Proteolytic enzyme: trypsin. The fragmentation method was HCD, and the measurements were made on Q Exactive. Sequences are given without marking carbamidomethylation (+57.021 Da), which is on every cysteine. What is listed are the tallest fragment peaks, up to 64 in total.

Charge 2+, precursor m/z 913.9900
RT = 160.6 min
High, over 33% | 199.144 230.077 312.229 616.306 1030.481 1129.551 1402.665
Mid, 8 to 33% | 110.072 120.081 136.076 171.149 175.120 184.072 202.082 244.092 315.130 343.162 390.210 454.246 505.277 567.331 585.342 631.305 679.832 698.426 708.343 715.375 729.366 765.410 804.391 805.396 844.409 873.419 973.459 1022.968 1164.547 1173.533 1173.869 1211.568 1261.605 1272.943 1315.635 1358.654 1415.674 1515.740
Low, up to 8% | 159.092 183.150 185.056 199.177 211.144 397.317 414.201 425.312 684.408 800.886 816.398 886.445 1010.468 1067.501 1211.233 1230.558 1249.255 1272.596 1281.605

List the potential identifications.
VVLISWVGEEVPESQR (almost certain)

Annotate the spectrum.
Imm-W: 159.092
a2: 171.149
y1: 175.120
b2: 199.144
b3: 312.229
y3: 390.210
a4: 397.317
b4: 425.312
y5: 616.306
b6: 698.426
y6: 715.375
y7: 844.409
y8: 973.459
y9: 1030.481
y10: 1129.551
y11: 1315.635
y12: 1402.665
y13: 1515.740

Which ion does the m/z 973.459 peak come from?
Ion y8 is the peak at m/z 973.459: the last 8 residues (EEVPESQR), charge 1+.

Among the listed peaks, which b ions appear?
b2, b3, b4 and b6.